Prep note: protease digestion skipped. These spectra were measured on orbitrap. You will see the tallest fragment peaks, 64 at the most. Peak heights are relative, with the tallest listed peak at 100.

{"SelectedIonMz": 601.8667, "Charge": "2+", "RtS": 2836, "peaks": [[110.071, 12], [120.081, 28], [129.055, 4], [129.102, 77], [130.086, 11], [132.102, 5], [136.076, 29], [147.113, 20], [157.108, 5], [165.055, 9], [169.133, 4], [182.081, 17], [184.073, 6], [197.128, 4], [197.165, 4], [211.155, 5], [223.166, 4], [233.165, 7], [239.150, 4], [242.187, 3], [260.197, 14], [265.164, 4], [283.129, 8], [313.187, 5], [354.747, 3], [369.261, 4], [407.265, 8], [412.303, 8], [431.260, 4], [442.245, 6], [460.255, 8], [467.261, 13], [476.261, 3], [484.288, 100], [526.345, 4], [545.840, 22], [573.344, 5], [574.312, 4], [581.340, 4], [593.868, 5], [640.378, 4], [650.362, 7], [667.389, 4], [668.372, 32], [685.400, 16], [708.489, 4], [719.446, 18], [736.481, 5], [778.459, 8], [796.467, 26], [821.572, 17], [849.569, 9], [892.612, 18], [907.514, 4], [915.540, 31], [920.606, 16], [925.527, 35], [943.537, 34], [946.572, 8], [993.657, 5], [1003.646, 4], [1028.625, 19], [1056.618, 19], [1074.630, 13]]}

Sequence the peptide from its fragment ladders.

At charge 2+, a precursor m/z of 601.8667 gives a neutral mass of 1201.719 Da.

y ions, from the C-terminus, starting at water plus a proton (19.018):
y1 147.113: +128.095 = K
y2 260.197: +113.084 = L/I
y3 407.265: +147.068 = F
y? 719.446: +312.181 = an open gap
What is left from the last y ion to MH+: 483.28 = an open gap

Stepping through the b ions from the N-terminus, beginning from a proton (1.007):
b? 369.261: +368.254 = an open gap
b? 484.288: +115.027 = D
b? 581.340: +97.052 = P
b? 668.372: +87.032 = S
b? 796.467: +128.095 = K
b? 943.537: +147.070 = F
b? 1056.618: +113.081 = L/I
The last b ion falls 128.10 short of MH+ minus water, which corresponds to K

That gives [368.254]DPSKFLK; these steps do not settle the rest. L = Leu or Ile.

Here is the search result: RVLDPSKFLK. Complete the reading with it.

368.254: RVL, 368.254 by calculation
Its calculated mass is 1201.718 Da, and the precursor gives 1201.719.

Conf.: 99%
Marked peaks:
y1 +K: 147.113
y2 +L: 260.197
y3 +F: 407.265
y6 +PSK: 719.446
b3 +RVL: 369.261
b4 +D: 484.288
b5 +P: 581.340
b6 +S: 668.372
b7 +K: 796.467
b8 +F: 943.537
b9 +L: 1056.618
y1-H2O: 129.102
y1-NH3: 130.086
y2-H2O: 242.187
b2-NH3: 239.150
b4-NH3: 467.261
b6-H2O: 650.362
b7-H2O: 778.459
b8-H2O: 925.527
a6: 640.378
a8: 915.540
a9: 1028.625
int PSK: 313.187
int PSKF: 460.255
imm(F): 120.081